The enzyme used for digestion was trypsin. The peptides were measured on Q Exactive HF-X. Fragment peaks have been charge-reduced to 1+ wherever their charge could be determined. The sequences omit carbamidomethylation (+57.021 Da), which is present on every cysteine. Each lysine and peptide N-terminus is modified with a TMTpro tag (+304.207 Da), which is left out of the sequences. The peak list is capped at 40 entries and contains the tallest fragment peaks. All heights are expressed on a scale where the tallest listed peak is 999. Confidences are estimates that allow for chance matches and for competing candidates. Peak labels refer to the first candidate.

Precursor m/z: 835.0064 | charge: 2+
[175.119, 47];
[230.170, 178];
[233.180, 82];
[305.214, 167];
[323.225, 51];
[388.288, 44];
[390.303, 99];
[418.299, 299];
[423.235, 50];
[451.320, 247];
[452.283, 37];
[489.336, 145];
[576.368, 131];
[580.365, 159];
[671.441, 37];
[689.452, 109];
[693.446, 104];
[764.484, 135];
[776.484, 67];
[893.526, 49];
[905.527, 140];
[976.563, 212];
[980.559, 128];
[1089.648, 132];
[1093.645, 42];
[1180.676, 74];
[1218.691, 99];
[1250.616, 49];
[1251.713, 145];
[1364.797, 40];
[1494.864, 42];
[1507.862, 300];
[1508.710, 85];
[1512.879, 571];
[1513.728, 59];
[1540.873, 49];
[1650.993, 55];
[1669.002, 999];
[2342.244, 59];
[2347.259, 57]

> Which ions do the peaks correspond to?
y1+ at 451.320 | y2+ at 580.365 | y3+ at 693.446 | y4+ at 764.484 | y5+ at 893.526 | y6+ at 980.559 | y7+ at 1093.645 | y8+ at 1180.676 | y9+ at 1251.713 | b1+ at 418.299 | b2+ at 489.336 | b3+ at 576.368 | b4+ at 689.452 | b5+ at 776.484 | b6+ at 905.527 | b7+ at 976.563 | b8+ at 1089.648 | b9+ at 1218.691 | b4-H2O+ at 671.441 | a1+ at 390.303 | precursor+ at 1669.002 | tag ion at 305.214

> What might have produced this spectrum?
LASLSEAIEK, probability 99%

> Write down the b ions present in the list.
b1, b2, b3, b4, b5, b6, b7, b8 and b9.

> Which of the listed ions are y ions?
y1, y2, y3, y4, y5, y6, y7, y8 and y9.

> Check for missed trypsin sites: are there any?
No missed sites.

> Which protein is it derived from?
Dynactin subunit 1 (DCTN1, A0A9F5JBJ0), residues 1165 to 1174.